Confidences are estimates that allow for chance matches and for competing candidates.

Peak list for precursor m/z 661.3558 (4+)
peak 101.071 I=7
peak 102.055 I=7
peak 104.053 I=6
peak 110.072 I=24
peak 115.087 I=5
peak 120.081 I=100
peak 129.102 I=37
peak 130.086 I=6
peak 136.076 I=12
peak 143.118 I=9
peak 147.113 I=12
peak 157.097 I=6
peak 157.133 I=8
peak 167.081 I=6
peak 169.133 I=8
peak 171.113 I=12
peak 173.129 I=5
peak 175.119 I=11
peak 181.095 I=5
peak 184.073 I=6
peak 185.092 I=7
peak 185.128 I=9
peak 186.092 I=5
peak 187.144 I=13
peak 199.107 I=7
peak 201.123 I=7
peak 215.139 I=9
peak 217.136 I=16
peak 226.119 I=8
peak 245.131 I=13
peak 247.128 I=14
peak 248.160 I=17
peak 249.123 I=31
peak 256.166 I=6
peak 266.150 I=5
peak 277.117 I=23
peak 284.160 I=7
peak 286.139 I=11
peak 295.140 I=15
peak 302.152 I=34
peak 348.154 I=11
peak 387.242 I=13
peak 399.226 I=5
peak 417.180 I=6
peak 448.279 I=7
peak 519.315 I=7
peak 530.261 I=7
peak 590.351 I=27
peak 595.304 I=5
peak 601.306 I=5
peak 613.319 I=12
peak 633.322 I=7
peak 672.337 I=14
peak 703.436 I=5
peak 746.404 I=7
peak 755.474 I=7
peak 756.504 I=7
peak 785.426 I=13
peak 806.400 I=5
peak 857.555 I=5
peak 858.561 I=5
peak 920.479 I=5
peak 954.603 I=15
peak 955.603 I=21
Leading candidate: FEALAAHDALVHAHGALNTLAASLTK
Match confidence: 0.90
Mods: none
Molecular formula: C118H188N34O35
Calculated monoisotopic mass: 2641.3976 Da
Precursor mass error: -1.3 ppm
Explained intensity: 43%
Bonds covered: 9 of 25
Species: Neurospora crassa
Observed mass: 2641.394 Da
Order taken from the database: F1-E2, L4-A16, L17-T19, S23-L24
Peak assignments:
120.081: F immonium
129.102: y1-H2O
249.123: a2
590.351: y6
110.072: H immonium
277.117: b2
248.160: y2
147.113: y1
348.154: b3
519.315: y5
448.279: y4
102.055: E immonium
256.166: int(ALA)
130.086: y1-NH3
703.436: y7
806.400: b16 2+
399.226: int(DALV)

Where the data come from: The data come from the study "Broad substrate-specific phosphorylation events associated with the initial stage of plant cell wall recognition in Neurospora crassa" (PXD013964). The biological material was derived from Neurospora crassa. Sample details: strain: FGSC 2489; genotype: wild type; medium: Vogel's salts, pre-grown on 2% sucrose; treatment: glucomannodextrins; dose: 2 mM; time: 2 minute. Digestion enzyme: trypsin. For these measurements the instrument was Q Exactive.